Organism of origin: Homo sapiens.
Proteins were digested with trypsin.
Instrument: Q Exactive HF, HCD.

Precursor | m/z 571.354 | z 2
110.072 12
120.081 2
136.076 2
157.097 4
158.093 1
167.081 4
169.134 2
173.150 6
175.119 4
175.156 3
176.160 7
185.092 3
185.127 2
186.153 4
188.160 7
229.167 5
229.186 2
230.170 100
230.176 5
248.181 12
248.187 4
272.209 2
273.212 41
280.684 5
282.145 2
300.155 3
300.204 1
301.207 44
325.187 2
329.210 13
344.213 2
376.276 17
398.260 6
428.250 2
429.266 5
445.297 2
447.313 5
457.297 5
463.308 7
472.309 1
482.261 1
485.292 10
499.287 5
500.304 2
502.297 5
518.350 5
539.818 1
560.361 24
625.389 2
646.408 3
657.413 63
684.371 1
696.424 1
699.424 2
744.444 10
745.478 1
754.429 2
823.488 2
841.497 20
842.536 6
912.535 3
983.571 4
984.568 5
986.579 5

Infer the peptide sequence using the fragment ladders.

Since the precursor at m/z 571.354 has charge 2+, its neutral mass is 1140.693 Da.

Take water plus a proton (19.018) as the start and read the y series from the C-terminus:
y1 376.276: +357.258 = K(+229.16)
y2 463.308: +87.032 = S
y3 560.361: +97.053 = P
y4 657.413: +97.052 = P
y5 744.444: +87.031 = S
y6 841.497: +97.053 = P
Mass difference, last y ion to MH+: 300.20 = A with the terminal +229.16

Beginning at a proton (1.007), read the b ions from the N-terminus:
b1 301.207: +300.200 = A with the terminal +229.16
b2 398.260: +97.053 = P
b3 485.292: +87.032 = S

(tmt)-APSPPSK(tmt) is the matched peptide, and its calculated mass is 1140.691 Da.

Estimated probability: 99%
What each peak is:
mz,ion
376.28,y1
463.31,y2
560.36,y3
657.41,y4
329.21,y4^2
744.44,y5
841.50,y6
301.21,b1
398.26,b2
485.29,b3
445.30,y2-H2O
823.49,y6-H2O
273.21,a1
457.30,a3
157.10,internal-PS-CO
167.08,internal-PS-H2O
185.09,internal-PS
282.15,internal-PSP
230.17,whole tag